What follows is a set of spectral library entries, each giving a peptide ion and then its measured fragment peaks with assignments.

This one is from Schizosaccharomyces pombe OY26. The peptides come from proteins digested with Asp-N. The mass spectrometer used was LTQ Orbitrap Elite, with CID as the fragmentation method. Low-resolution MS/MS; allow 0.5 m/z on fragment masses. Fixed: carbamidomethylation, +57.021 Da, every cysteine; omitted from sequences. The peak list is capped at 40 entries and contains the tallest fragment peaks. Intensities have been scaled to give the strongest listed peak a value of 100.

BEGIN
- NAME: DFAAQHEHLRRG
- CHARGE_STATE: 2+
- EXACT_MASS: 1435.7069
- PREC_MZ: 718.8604
 Product m/z            I   annotation
       235.0            3           a2
       263.0            3           b2
       334.1            3           b3
       371.1            2       y3-NH3
       484.5            3
       499.6            2
       544.0            2
       563.3            2
       579.3            4
       588.0            3
       596.3            2
       603.1            3
       604.4            3
       621.3            8       y5-NH3
       622.5            3   y5-NH3 M+1
       624.0            4
       633.0            3
       638.3           11           y5
       639.4            3       y5 M+1
       642.2            2           a6
       644.6            4
       652.1            3
       652.9           20
       660.4            4
       661.5          100        y11++
       662.7            2
       667.3            4
       670.3            4           b6
       679.5            2
       680.3            2
       681.5            6
       684.5            4
       688.7            9
       690.6            4
       750.4            6       y6-NH3
       799.2            5           b7
       800.2            2       b7 M+1
       887.4            7       y7-NH3
       888.4            2   y7-NH3 M+1
      1015.5            2       y8-NH3
END
Posterior probability: 99%

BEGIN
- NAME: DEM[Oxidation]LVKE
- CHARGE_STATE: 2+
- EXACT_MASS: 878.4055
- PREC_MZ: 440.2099
 Product m/z            I   annotation
       147.9           27           y1
       217.2           15
       245.1           16           b2
       276.1           83           y2
       339.0           13
       375.2           26           y3
       381.0           14
       381.8           13
       382.8           20         y6++
       392.2           30           b3
       395.1           15
       396.0           14
       397.0           16
       399.2           20
       402.6           19
       404.0           26
       405.0           22
       406.0           17
       406.9           21
       408.2           27
       410.4           16
       413.3           23
       476.6           35
       480.6           21
       482.9           18
       488.3           25           y4
       489.5           16
       499.3           16
       502.7           46
       505.1           81           b4
       507.2           30
       508.8           39
       510.8           14
       513.2           17
       513.8           13
       576.3           16
       586.3           19       b5-H2O
       604.3          100           b5
       605.3           23       b5 M+1
       635.3           39           y5
END
Posterior probability: 99%

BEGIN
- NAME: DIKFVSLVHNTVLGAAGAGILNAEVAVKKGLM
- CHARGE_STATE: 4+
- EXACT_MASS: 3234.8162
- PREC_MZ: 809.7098
 Product m/z            I   annotation
       576.4           14           y5
       577.5           10
       628.8           11
       637.2           10
       668.7           13
       677.4           11        b12++
       693.9           11
       722.5           20
       734.4           10
       746.5           12           y7
       748.8           12
       758.2           10
       773.4           10
       776.9           18
       779.1           12
       781.2           12
       821.5           10        y17++
       822.4           12
       845.6           10           y8
       857.4           25        y18++
       877.3           10
       884.9           12
       886.0          100        y19++
       892.5           14
       897.6           14        b18++
       902.5           14           b8
       906.0           10
       911.9           17
       917.2           19
       926.0           16        b19++
       942.5           87        y20++
       954.9           13
       961.1           36
       974.6           12           y9
       983.0           11
       991.6           12        y21++
      1003.7           19
      1042.4           10        y22++
      1043.3           13
      1099.3           19        y23++
END
Posterior probability: 99%

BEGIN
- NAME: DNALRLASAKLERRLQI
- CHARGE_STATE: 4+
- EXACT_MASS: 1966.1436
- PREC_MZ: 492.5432
 Product m/z            I   annotation
       212.0            3       b2-H2O
       230.0            4           b2
       343.3            5
       378.0            3
       405.4            4
       429.3            3
       435.7            5
       445.3            6
       447.0            4
       449.5            5
       451.4            5
       455.8           17
       459.1            3
       460.2           26
       464.4           23         y7++
       466.6            5
       513.0            5
       518.4            3
       519.0           15       y13+++
       528.4            5         y8++
       533.9            3
       536.9            3
       542.6            6
       550.8            5
       556.7           54       y14+++
       564.1            7
       574.3            6
       580.3          100       y15+++
       583.6            5
       598.7            4
       607.0            8
       607.7           35        y10++
       612.8            8       b16+++
       616.5            4
       618.1            6
       618.9            7
       621.9           13
       643.2            8
       645.1            3
       699.7            3        y12++
END
Posterior probability: 99%